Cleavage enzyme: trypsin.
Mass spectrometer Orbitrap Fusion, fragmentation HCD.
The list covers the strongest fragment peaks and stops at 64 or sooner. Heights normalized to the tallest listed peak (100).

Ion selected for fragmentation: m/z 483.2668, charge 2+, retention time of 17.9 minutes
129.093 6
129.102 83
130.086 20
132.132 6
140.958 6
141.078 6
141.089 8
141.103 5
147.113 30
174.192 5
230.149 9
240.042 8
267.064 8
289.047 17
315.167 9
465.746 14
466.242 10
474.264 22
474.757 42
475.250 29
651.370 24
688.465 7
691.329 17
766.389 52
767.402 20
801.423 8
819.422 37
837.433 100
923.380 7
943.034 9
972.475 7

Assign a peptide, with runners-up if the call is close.
KADSSTTKK, 0.99

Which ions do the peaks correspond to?
y8 at 837.433, y1-H2O at 129.102, y7 at 766.389, precursor-NH3++ at 474.757, b8 at 819.422, y1 at 147.113, y6 at 651.370, precursor-H2O++ at 474.264, y1-NH3 at 130.086, b7 at 691.329, y4-H2O++ at 230.149, b3 at 315.167

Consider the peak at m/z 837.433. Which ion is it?
The annotation at m/z 837.433 is y8, which stands for the last 8 residues (ADSSTTKK), charge 1+.

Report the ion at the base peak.
m/z 837.433 corresponds to y8, i.e. the last 8 residues (ADSSTTKK), charge 1+.

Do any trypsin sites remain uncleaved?
2 altogether: after K1 and K8.

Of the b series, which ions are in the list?
b3, b7 and b8.